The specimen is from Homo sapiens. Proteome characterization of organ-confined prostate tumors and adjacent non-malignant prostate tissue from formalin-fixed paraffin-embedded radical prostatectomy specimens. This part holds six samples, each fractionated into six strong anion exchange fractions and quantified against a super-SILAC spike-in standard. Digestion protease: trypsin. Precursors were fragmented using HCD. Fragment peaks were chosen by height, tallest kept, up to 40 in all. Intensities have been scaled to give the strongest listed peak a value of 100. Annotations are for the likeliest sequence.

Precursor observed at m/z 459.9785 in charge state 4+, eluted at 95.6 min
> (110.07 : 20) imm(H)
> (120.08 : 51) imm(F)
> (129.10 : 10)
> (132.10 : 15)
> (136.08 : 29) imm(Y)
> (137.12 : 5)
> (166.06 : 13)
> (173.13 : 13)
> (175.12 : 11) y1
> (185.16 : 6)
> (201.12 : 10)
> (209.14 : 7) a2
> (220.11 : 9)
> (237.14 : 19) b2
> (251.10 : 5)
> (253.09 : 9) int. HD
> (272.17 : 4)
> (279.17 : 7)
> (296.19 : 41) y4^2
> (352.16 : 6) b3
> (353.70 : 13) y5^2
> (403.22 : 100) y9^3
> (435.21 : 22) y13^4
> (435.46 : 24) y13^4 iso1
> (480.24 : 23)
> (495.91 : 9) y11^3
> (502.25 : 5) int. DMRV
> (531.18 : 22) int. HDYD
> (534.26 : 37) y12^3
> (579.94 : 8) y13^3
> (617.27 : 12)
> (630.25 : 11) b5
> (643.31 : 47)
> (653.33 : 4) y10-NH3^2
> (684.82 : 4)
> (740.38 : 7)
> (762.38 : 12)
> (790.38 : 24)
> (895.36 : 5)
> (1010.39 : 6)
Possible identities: {"VHDYDMRVDDFLRR": "very strong, 99%"}
Mods: none
Calculated mass: 1835.8737 Da
Mass error: +6.1 ppm
Protein: YTH domain-containing protein 1 (YTHDC1, Q96MU7)
Position in protein: 653-666
Species: Homo sapiens
Neutral mass: 1835.885 Da
Residues the ladder does not order: Y4-D5, M6-D9, F11-R13